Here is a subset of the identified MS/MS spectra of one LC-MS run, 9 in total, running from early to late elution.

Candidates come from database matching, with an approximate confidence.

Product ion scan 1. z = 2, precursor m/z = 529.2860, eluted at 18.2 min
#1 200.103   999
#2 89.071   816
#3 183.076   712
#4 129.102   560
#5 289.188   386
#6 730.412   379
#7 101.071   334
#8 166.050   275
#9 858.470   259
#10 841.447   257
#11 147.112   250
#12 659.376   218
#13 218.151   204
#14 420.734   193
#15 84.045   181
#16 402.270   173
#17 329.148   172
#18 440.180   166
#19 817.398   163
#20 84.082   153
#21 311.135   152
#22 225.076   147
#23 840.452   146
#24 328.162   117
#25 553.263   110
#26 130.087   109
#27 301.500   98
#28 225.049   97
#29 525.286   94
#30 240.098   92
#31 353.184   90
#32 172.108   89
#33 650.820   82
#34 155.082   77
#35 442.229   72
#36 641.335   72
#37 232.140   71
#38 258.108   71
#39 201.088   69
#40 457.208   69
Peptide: AQQAEQIAAK
How sure: 0.99
Formula: C44H76N14O16
Precursor mass error: +1.0 ppm
Bonds covered: 7 of 9
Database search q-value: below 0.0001
Order taken from the database: A1-Q2, E5-Q6
What each peak is: imm. E-H2O 84.045, imm. K-NH3 84.082, imm. Q 101.071, y1-H2O 129.102, y1-NH3 130.087, y1 147.112, a2 172.108, b2-NH3 183.076, b2 200.103, AE internal 201.088, y2 218.151, EQ-H2O internal 240.098, EQ internal 258.108, y3 289.188, b3-NH3 311.135, b3 328.162, QAE internal 329.148, y4 402.270, y8-H2O^2 420.734, AEQI internal 442.229, QQAE internal 457.208, y6 659.376, y7 730.412, y8-H2O 840.452, y8-NH3 841.447, y8 858.470

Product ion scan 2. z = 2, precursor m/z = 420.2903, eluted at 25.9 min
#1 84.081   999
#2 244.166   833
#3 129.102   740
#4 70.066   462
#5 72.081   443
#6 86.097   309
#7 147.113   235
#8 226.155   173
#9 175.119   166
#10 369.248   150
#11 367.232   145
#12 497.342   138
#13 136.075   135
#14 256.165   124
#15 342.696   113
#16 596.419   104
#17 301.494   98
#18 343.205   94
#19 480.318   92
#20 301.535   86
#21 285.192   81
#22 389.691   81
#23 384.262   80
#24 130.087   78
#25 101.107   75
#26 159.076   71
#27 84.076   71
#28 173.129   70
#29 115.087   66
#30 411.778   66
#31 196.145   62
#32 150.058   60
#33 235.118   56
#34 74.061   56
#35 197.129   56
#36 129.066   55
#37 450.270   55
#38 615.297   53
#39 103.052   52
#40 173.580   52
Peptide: KGVVIVPK
How sure: 0.99
Formula: C40H74N10O9
Precursor mass error: +2.4 ppm
Bonds covered: 5 of 7
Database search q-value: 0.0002
Order taken from the database: K1-V3
What each peak is: imm. P 70.066, imm. V 72.081, imm. K-NH3 84.081, imm. L/I 86.097, a1 101.107, y1-H2O 129.102, y1-NH3 130.087, y1 147.113, VP internal 197.129, y2-H2O 226.155, y2 244.166, GVV internal 256.165, b3 285.192, b4-NH3 367.232, GVVI internal 369.248, b4 384.262, precursor-NH3^2 411.778, b5-NH3 480.318, b5 497.342, b6 596.419

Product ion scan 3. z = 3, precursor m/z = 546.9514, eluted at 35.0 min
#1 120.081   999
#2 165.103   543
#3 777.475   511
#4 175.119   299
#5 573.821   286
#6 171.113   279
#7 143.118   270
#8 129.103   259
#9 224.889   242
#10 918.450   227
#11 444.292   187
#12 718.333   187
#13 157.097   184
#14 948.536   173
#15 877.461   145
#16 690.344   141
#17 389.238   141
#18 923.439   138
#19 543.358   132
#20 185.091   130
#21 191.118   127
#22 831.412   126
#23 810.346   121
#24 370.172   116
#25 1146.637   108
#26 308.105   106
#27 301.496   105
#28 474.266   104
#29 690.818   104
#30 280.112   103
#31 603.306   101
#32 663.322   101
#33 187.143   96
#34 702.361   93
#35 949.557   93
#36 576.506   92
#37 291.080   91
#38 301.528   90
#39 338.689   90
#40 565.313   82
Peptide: KLIDNHSLDEAIDR
How sure: 0.90
Formula: C69H115N21O25
Precursor mass error: -3.0 ppm
Bonds covered: 6 of 13
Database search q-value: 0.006
Order taken from the database: K1-H6, A11-D13
What each peak is: y1 175.119, y4 474.266, y5 603.306, y12-NH3^2 690.818, y6 718.333, y7 831.412, y8 918.450
Likely also present: FC[+57.0215]PSPTGNPHVGLVR [z=3] - b2 308.105, y4 444.292, y5 543.358, y7 777.475, y9 948.536, y11 1146.637

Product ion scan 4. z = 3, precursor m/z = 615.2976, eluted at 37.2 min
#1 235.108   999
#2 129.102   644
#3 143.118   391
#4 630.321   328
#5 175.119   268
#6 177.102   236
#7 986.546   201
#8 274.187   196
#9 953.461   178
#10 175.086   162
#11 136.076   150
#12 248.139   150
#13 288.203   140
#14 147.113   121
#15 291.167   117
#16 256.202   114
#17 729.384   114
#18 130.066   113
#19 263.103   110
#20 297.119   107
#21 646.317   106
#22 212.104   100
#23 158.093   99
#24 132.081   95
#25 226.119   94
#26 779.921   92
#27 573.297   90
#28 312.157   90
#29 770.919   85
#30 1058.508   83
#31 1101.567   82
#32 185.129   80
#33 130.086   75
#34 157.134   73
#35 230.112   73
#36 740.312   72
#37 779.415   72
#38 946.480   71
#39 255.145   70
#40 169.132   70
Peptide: DFSGAAGHMQIVGGPQSGK
How sure: 0.90
Formula: C78H122N24O26S
Precursor mass error: +1.5 ppm
Bonds covered: 7 of 18
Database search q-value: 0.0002
Order taken from the database: D1-F2, S3-H8, M9-I11, G14-Q16, S17-G18
What each peak is: y1-H2O 129.102, y1-NH3 130.086, y1 147.113, GGP internal 212.104, a2 235.108, b2 263.103, y3 291.167, y6 573.297, y7 630.321, y8 729.384, y11 1101.567

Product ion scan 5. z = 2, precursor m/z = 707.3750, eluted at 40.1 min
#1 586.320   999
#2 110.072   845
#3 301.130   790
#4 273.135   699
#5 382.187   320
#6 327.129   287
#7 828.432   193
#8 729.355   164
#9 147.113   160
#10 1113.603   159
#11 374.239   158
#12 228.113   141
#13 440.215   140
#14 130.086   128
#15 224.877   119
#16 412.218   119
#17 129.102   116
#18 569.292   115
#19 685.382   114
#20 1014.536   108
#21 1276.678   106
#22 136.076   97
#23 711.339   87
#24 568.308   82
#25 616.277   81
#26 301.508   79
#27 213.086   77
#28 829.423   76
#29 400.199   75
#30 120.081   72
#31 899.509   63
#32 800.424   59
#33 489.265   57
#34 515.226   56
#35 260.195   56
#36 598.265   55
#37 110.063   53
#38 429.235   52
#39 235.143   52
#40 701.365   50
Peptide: HYVDTLVPDNLK
How sure: 0.99
Formula: C64H100N16O20
Precursor mass error: +3.9 ppm
Bonds covered: 11 of 11
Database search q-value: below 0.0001
Order taken from the database: none
What each peak is: imm. H 110.072, y1-H2O 129.102, y1-NH3 130.086, imm. Y 136.076, y1 147.113, PD internal 213.086, y2 260.195, a2 273.135, b2 301.130, PDN internal 327.129, y3 374.239, b3-H2O 382.187, b3 400.199, VDTL internal 429.235, PDNL internal 440.215, y4 489.265, b4 515.226, y5-H2O 568.308, y5-NH3 569.292, y5 586.320, b5-H2O 598.265, b5 616.277, y6 685.382, a6 701.365, b6-H2O 711.339, b6 729.355, a7 800.424, b7 828.432, y8 899.509, y9 1014.536, y10 1113.603, y11 1276.678

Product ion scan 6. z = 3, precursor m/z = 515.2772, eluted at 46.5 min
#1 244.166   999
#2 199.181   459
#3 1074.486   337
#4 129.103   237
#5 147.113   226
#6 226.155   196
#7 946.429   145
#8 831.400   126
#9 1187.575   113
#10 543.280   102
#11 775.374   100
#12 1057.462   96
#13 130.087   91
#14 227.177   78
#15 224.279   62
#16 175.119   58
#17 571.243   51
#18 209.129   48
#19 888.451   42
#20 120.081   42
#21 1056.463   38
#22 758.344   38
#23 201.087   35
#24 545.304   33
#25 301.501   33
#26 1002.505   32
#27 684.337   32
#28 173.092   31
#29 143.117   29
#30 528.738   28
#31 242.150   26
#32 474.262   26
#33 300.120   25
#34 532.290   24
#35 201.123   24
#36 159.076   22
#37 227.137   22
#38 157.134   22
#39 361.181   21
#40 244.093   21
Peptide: LLQDFLRDPSDPK
How sure: 0.90
Formula: C69H110N18O22
Precursor mass error: +3.6 ppm
Bonds covered: 4 of 12
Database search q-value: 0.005
Order taken from the database: Q3-D8, P9-D11
What each peak is: imm. F 120.081, y1-H2O 129.103, y1-NH3 130.087, y1 147.113, a2 199.181, y2-H2O 226.155, y2-NH3 227.137, b2 227.177, LQ internal 242.150, QD internal 244.093, y2 244.166, DPS internal 300.120, DFLR internal 532.290, y5 543.280

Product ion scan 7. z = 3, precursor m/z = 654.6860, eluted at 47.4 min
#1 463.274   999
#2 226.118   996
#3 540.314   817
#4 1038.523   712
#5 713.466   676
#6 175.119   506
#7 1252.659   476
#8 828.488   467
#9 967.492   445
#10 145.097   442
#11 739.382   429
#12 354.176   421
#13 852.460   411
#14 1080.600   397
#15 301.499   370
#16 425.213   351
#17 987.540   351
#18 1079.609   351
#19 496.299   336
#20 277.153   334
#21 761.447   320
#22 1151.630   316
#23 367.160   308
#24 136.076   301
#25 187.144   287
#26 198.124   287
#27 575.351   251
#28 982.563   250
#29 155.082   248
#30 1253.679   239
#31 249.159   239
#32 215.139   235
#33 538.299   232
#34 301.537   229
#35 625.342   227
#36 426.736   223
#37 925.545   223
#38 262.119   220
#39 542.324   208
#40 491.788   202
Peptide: TAPQQAITLADLNEHALR
How sure: 0.99
Formula: C84H140N26O28
Precursor mass error: +1.6 ppm
Bonds covered: 9 of 17
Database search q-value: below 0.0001
Order taken from the database: T1-I7, H15-L17
What each peak is: a2 145.097, b2-H2O 155.082, y1 175.119, PQQ internal 354.176, APQQ internal 425.213, y7^2 426.736, y4 496.299, PQQAI internal 538.299, y5 625.342, y6 739.382, y7 852.460, y8 967.492, y9 1038.523, y10 1151.630, y11 1252.659

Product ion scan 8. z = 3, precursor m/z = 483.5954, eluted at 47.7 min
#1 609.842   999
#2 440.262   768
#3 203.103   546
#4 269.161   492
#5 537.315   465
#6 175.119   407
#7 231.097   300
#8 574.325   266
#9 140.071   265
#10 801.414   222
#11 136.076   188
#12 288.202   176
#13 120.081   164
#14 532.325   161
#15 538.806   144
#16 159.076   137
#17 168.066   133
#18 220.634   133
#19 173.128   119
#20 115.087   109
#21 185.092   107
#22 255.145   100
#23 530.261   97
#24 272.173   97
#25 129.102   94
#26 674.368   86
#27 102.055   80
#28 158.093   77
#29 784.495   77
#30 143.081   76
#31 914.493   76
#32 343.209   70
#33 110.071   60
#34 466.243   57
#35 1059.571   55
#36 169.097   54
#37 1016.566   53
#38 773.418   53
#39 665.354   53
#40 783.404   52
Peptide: TEAASGMLRPLFR
How sure: 0.99
Formula: C63H105N19O18S
Precursor mass error: +2.6 ppm
Bonds covered: 6 of 12
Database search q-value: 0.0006
Order taken from the database: S5-R9, P10-F12
What each peak is: imm. E 102.055, AA-CO internal 115.087, imm. F 120.081, AA internal 143.081, y1-NH3 158.093, AS internal 159.076, y1 175.119, a2 203.103, b2 231.097, y4 532.325, y9^2 538.806, y10^2 574.325, y11^2 609.842, y12-H2O^2 665.354, y12^2 674.368, y9-NH3 1059.571

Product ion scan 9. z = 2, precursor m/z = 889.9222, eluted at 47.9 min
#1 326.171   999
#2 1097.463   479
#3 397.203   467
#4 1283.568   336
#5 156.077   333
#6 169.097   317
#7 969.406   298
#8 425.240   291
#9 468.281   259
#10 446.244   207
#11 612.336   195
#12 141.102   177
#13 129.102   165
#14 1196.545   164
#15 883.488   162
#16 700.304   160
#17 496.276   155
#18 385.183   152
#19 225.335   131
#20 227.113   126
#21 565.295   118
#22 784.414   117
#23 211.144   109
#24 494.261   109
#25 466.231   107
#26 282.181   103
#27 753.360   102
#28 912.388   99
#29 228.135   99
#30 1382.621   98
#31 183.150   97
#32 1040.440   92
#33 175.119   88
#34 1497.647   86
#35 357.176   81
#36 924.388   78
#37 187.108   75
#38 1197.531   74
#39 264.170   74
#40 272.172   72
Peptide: APLDVSVGAGPDWESAAH
How sure: 0.99
Formula: C78H115N21O27
Precursor mass error: +1.5 ppm
Bonds covered: 12 of 17
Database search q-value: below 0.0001
Order taken from the database: A1-P2, S6-V7, P11-D12, W13-E14, S15-A16
What each peak is: a2 141.102, y1 156.077, b2 169.097, PL-CO internal 183.150, VS internal 187.108, PL internal 211.144, y2 227.113, VGA internal 228.135, b3-H2O 264.170, b3 282.181, PLD internal 326.171, y4 385.183, PLDV internal 425.240, a5 468.281, b5 496.276, b6-H2O 565.295, y6 700.304, y8 912.388, y9 969.406, y10 1040.440, y11 1097.463, y13 1283.568, y14 1382.621, y15 1497.647

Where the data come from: Sample source (organism): Streptomyces peucetius subsp. caesius. Enzymatic digestion was performed using trypsin. Fragmentation: HCD; instrument: Q Exactive HF.